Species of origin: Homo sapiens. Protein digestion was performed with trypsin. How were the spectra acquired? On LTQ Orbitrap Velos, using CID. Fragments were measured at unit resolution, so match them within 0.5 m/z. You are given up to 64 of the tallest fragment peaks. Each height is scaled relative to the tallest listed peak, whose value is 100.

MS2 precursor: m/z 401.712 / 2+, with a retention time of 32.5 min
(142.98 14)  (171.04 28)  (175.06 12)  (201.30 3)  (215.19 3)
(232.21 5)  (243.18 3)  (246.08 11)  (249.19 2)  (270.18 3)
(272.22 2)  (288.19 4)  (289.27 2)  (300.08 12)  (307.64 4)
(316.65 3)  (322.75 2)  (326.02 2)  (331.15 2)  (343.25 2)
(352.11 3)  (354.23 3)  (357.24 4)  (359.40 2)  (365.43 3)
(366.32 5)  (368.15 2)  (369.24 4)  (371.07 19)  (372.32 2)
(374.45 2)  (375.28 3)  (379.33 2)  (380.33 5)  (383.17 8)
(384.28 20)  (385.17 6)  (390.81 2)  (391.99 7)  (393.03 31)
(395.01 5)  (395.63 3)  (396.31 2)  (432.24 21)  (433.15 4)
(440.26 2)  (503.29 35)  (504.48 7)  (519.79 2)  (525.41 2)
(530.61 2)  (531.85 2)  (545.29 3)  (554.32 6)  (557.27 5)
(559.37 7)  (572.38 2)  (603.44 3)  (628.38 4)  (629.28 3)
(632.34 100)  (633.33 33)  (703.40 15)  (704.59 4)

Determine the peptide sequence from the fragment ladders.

The precursor appears at m/z 401.712 with charge 2+; its neutral mass is 801.409 Da.

y series, reading in from the C-terminus, initial value water plus a proton (19.018):
y1 175.06: +156.04 = R
y2 246.08: +71.02 = A
y3 432.24: +186.16 = W
y4 503.29: +71.05 = A
y5 632.34: +129.05 = E
y6 703.40: +71.06 = A
Intact peptide (MH+) less the final y ion: 99.02 = V

From the N-terminus, the b series, with one proton (1.007) as its origin:
b2 171.04: +170.03 = maybe A + V, or G + L/I; order not shown
b3 300.08: +129.04 = E
b4 371.07: +70.99 = A
b5 557.27: +186.20 = W
b6 628.38: +71.11 = A
Step from the final b ion to the whole peptide (MH+ - H2O): 156.03 = R

Peptide: VAEAWAR | calculated mass: 801.413 Da.

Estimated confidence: very strong, 99%
Peak assignments:
142.98 a2
171.04 b2
175.06 y1
246.08 y2
272.22 a3
300.08 b3
371.07 b4
393.03 precursor-H2O(2+)
432.24 y3
433.15 y3+i
503.29 y4
504.48 y4+i
557.27 b5
628.38 b6
632.34 y5
633.33 y5+i
703.40 y6
704.59 y6+i